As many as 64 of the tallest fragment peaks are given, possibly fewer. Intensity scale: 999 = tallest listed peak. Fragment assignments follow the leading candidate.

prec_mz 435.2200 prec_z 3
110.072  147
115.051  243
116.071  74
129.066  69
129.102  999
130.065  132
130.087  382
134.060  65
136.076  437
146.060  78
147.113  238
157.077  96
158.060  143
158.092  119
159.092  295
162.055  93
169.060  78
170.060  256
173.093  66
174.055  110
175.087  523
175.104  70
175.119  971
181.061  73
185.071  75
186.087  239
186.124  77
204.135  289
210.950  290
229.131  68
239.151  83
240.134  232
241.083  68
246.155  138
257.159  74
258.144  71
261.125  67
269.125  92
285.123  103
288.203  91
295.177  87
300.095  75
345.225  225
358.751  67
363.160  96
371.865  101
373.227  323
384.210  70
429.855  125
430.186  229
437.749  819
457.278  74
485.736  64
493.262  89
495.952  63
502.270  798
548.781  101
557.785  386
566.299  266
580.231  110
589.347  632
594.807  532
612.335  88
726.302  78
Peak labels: 175.119 (y1) | 246.155 (y2) | 345.225 (y3) | 589.347 (y5) | 295.177 (y5^2) | 373.227 (y6^2) | 437.749 (y7^2) | 502.270 (y8^2) | 566.299 (y9^2) | 594.807 (y10^2) | 115.051 (b2) | 158.092 (y1-17) | 229.131 (y2-17) | 493.262 (y8-18^2) | 557.785 (y9-17^2) | 186.087 (internal-GQ)
Putative peptide: GGGQEERPFVAR isolated at M+1 (90%)
Mods: none | Elemental formula: C55H87N19O18 | Calculated mass: 1301.6476 Da | Matched intensity: 45% | Bonds covered: 9 of 11 | Order not fixed by the main ion series: P8-F9

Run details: The sample material stems from Homo sapiens. Peptides were generated by digestion with trypsin. Fragmentation technique: HCD.